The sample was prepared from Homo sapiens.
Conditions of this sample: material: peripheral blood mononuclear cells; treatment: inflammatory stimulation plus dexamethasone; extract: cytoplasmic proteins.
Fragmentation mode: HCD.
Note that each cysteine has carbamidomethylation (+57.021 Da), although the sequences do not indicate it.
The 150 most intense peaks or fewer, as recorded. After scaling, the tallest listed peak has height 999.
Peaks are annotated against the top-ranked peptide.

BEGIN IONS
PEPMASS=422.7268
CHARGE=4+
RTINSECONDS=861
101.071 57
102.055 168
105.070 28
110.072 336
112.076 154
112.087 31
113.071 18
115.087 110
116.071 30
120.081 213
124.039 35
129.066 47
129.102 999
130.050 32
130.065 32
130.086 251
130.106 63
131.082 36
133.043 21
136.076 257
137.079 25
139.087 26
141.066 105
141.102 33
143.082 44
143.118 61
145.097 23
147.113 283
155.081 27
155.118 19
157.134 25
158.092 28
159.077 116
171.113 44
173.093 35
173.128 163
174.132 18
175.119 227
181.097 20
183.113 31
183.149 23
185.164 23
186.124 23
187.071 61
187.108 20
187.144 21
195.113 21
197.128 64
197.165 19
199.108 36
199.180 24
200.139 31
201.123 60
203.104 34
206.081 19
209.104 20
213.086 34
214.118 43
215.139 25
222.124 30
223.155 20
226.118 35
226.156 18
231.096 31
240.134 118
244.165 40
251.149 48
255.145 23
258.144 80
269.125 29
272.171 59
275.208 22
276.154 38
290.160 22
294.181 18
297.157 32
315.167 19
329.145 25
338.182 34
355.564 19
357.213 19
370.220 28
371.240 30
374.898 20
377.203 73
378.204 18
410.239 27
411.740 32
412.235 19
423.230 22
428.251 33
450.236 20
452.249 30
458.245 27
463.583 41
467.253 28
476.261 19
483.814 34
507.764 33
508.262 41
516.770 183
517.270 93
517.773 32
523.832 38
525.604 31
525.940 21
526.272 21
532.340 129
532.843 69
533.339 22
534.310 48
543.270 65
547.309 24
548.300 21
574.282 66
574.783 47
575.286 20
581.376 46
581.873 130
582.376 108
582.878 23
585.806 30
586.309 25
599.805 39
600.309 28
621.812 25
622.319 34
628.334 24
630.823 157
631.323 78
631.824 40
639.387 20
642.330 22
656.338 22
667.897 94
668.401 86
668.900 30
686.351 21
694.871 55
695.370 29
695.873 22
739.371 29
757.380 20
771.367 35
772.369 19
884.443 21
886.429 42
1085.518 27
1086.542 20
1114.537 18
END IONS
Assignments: y1 +K (147.113); y2 +E (276.154); y3 +T (377.203); y5 +GI (547.309); y8++ +REA (452.249); y9++ +E (516.770); y10++ +D (574.282); y11++ +L (630.823); y12++ +K (694.871); y12+++ (463.583); y14+++ +GE (525.604); b2 +IG (171.113); b4 +EK (428.251); b11++ (599.805); b12++ +I (656.338); y1-H2O (129.102); y1-NH3 (130.086); y2-H2O (258.144); y2-NH3++ (130.065); y9-H2O++ (507.764); y9-NH3++ (508.262); y11-H2O++ (621.812); y11-NH3++ (622.319); y12-NH3++ (686.351); b4-H2O (410.239); a2 (143.118); int GEK-H2O (297.157); int GEK (315.167); int KLD (357.213); imm. E (102.055); imm. R-NH3 (112.087); y3 isotope (378.204); y9++ isotope (517.270); y9++ 2nd isotope (517.773); y14+++ isotope (525.940); y14+++ 2nd isotope (526.272); y10++ isotope (574.783); y10++ 2nd isotope (575.286); b11++ isotope (600.309); y11++ isotope (631.323); y11++ 2nd isotope (631.824); y12++ isotope (695.370); y12++ 2nd isotope (695.873)
Ranking:
1) IGEKLDEREAGITEK (prob. 0.99)
Formula: C71H122N20O27; Calculated mass: 1686.8788 Da; Precursor error: -0.4 ppm; Share of listed intensity explained: 40%; Bond coverage: 12 of 14; From protein: Triosephosphate isomerase (TPI1, P60174); Precursor neutral mass: 1686.878 Da